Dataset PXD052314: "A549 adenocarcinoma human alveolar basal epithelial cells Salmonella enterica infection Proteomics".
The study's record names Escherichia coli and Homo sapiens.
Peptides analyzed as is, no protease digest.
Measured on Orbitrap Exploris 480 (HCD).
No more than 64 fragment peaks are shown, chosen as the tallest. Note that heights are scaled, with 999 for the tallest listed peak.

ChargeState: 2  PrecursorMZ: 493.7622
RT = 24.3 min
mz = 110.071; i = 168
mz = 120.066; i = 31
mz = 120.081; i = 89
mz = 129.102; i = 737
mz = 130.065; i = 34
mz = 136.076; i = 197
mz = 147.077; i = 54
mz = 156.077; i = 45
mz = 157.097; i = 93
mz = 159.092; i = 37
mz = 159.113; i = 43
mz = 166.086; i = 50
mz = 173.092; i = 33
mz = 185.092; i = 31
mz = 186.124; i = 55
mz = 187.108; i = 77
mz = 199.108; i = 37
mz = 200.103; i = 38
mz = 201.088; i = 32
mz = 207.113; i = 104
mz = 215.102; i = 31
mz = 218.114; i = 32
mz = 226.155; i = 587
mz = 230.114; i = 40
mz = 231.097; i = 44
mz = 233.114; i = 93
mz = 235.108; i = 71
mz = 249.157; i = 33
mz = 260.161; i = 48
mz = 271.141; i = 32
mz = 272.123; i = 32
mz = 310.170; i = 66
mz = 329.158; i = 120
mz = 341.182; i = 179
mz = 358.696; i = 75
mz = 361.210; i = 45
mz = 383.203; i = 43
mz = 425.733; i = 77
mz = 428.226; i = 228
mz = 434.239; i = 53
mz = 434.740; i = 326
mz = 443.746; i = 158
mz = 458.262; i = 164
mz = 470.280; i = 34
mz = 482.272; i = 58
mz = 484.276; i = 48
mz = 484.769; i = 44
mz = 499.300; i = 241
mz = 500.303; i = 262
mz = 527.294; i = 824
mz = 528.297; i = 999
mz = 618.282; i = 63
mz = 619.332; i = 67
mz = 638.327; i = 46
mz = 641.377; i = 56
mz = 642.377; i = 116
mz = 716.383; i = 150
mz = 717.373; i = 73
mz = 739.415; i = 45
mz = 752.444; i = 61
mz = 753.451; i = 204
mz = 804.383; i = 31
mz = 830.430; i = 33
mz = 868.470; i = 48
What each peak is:
383.203	y3 +NHL
482.272	y4 +V
619.332	y5 +H
310.170	y5^2+
716.383	y6 +P
358.696	y6^2+
830.430	y7 +N
157.097	b2 +GV
271.141	b3 +N
129.102	a2
110.071	H immonium
Proposed sequence: GVNPHVNHL (confident)
Mods: none; Elemental formula: C43H67N15O12; Error: +0.5 ppm; Matched intensity: 19%; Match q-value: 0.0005; Organism: Homo sapiens; Neutral mass: 985.510 Da; Order taken from the database: G1-V2, N7-L9
Apparently also in the isolation window: RGDVVPKDV, charge 2, m/z 492.78; its peaks: y2 233.114, b3 329.158, y3 361.210, b4 428.226, y4 458.262, b5 527.294, b7 752.444